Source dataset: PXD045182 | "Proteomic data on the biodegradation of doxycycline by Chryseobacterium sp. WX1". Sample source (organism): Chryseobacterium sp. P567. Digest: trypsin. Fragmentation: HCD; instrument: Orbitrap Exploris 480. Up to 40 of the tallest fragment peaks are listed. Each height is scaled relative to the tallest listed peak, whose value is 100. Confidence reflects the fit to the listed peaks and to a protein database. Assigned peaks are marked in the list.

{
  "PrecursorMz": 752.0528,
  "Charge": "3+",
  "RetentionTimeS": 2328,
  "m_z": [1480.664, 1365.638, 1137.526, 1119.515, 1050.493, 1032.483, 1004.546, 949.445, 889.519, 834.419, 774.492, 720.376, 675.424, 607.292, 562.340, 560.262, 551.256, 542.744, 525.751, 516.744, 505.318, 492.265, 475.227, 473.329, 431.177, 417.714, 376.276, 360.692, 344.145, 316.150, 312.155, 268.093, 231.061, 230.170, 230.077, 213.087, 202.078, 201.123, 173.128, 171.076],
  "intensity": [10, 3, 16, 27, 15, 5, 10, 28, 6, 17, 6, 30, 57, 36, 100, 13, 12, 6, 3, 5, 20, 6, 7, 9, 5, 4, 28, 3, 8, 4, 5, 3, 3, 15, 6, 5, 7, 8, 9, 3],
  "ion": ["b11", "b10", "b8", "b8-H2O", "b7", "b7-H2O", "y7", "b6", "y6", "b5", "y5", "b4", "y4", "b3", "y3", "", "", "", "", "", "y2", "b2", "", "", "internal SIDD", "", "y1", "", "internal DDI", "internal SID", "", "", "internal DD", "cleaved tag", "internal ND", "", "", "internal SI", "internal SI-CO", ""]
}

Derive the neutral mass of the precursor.
2253.137 Da, from (m/z − 1.00728) × 3.

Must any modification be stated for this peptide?
Yes. To report: a TMT 6/10/11-plex tag on the N-terminus and a TMT 6/10/11-plex tag on K16.

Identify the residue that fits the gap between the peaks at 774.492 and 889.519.
Taking the difference yields 115.027, in agreement with aspartate (D), residue mass 115.027.

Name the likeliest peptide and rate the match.
[TMT6plex]-FDDINDTSIDDVIGEK[TMT6plex] (confidence 99%)

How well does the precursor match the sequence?
The error is -2.3 ppm relative to the theoretical m/z of 752.0545.

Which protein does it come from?
Peptide chain release factor 3 (prfC, A0A411DLG4, Chryseobacterium indologenes), residues 205 to 220.